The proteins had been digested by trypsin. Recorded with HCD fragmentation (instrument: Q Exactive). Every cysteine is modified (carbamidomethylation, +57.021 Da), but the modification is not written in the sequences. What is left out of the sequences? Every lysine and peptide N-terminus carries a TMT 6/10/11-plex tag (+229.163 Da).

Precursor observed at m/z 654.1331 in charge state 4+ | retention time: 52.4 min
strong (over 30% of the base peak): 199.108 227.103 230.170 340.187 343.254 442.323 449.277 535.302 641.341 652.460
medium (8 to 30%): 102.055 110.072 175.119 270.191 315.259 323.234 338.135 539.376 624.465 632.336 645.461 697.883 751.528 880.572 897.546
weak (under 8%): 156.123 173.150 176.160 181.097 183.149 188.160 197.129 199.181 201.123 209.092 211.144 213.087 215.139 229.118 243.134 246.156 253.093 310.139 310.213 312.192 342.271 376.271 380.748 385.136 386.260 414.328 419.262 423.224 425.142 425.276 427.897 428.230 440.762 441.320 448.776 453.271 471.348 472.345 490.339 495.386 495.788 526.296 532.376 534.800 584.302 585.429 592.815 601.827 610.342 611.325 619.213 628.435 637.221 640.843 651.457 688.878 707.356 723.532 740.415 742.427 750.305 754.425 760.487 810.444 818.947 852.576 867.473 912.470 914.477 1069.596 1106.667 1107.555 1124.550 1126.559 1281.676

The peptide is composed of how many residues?
Peptide length = 19 residues.

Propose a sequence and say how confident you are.
1. IVPIVEPEILPDGDHDLKR (very strong, 99%)

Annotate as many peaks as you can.
102.055 is imm E | 110.072 is imm H | 175.119 is y1 | 183.149 is PI-28 internal | 197.129 is VP internal | 199.108 is EP-28 internal | 201.123 is VE-28 internal | 209.092 is EP-18 internal | 211.144 is PI internal | 213.087 is PD internal | 215.139 is EI-28 internal | 227.103 is EP internal | 229.118 is VE internal | 230.170 is cleaved tag | 243.134 is EI internal | 253.093 is DH internal | 310.213 is VPI internal | 315.259 is a1 | 323.234 is y3^2 | 340.187 is PEI internal | 343.254 is b1 | 380.748 is y4^2 | 385.136 is PDGD internal | 414.328 is a2 | 425.142 is DGDH internal | 427.897 is y9^3 | 428.230 is y9^3+i | 440.762 is y5-17^2 | 442.323 is b2 | 449.277 is y5^2 | 453.271 is PEIL internal | 471.348 is LK internal | 526.296 is y7-18^2 | 532.376 is y2 | 535.302 is y7^2 | 539.376 is b3 | 584.302 is y8-17^2 | 592.815 is y8^2 | 624.465 is a4 | 628.435 is y3-17 | 632.336 is y9-18^2 | 637.221 is PDGDHD internal | 641.341 is y9^2 | 645.461 is y3 | 652.460 is b4 | 688.878 is y10-18^2 | 697.883 is y10^2 | 723.532 is a5 | 751.528 is b5 | 754.425 is y11^2 | 760.487 is y4 | 818.947 is y12^2 | 852.576 is a6 | 867.473 is y13^2 | 880.572 is b6 | 897.546 is y5 | 1069.596 is y7 | 1106.667 is b8 | 1281.676 is y9